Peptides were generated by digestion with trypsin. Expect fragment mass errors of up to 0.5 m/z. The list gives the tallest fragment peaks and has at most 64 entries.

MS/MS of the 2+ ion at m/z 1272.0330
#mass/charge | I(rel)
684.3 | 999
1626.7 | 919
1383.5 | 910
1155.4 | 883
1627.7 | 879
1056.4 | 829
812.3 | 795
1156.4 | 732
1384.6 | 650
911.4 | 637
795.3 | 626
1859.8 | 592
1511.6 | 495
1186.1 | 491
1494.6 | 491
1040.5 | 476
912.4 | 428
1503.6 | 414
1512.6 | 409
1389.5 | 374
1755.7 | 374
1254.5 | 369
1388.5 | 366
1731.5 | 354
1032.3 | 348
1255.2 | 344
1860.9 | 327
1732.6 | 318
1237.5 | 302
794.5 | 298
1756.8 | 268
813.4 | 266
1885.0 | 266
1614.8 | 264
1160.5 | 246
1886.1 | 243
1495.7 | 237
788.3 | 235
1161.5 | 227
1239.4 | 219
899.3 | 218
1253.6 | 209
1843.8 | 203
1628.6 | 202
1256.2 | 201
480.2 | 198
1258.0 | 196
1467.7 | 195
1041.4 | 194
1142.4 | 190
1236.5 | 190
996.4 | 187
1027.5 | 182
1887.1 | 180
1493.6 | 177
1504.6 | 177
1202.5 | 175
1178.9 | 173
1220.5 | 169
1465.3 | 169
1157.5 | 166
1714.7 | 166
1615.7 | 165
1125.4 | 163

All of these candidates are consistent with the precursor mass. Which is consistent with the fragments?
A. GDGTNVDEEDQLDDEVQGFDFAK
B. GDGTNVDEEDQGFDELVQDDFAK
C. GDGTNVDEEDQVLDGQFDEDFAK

Answer: A, GDGTNVDEEDQLDDEVQGFDFAK. The b and y ions that match come to 20 for A, 12 for B and 13 for C.

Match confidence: 99%
What each peak is:
480.2 y(4)
684.3 y(6)
812.3 y(7)
911.4 y(8)
1040.5 y(9)
1155.4 y(10)
1383.5 y(12)
1511.6 y(13)
1626.7 y(14)
1755.7 y(15)
1186.1 y(21)²⁺
788.3 b(8)
1032.3 b(10)
1160.5 b(11)
1388.5 b(13)
1503.6 b(14)
1731.5 b(16)
1859.8 b(17)
795.3 y(7)-NH3
1493.6 y(13)-H2O
899.3 b(9)-H2O
1142.4 b(11)-H2O
1714.7 b(16)-NH3
813.4 y(7)+i
912.4 y(8)+i
1041.4 y(9)+i
1156.4 y(10)+i
1161.5 b(11)+i
1384.6 y(12)+i
1389.5 b(13)+i
1504.6 b(14)+i
1512.6 y(13)+i
1627.7 y(14)+i
1732.6 b(16)+i
1756.8 y(15)+i
1860.9 b(17)+i